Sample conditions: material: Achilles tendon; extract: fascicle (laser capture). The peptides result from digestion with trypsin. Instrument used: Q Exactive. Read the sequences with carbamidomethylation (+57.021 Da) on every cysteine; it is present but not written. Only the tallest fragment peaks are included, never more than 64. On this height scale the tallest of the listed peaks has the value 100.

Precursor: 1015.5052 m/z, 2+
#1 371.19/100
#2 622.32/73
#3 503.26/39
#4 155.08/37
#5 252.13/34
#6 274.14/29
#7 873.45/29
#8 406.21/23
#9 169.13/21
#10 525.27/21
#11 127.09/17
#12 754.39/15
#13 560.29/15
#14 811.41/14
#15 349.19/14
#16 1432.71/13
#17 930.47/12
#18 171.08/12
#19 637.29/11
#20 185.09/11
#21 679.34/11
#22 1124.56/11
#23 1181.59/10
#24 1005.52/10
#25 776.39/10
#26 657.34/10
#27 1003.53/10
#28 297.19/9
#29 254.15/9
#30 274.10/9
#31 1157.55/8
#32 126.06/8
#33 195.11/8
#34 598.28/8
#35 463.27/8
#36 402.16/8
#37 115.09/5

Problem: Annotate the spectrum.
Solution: y4 = 371.19; y7 = 622.32; PPGPPG internal = 503.26; GP internal = 155.08; GPP internal = 252.13; y3 = 274.14; y10 = 873.45; PGPPG internal = 406.21; y6 = 525.27; GP-CO internal = 127.09; PPGP internal = 349.19; y17 = 1432.71; y11 = 930.47; b8-H2O = 637.29; PS internal = 185.09; y8 = 679.34; y13 = 1124.56; y14 = 1181.59; y9 = 776.39; GPV internal = 254.15; b3 = 274.10; b14 = 1157.55; PP internal = 195.11; b7 = 598.28; b5 = 402.16

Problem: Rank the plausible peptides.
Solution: {"TGDAGPVGPPGPPGPPGPPGPPSA": "99%"}

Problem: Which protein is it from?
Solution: Collagen alpha-1(I) chain (COL1A1, P02452), residues 1171 to 1194.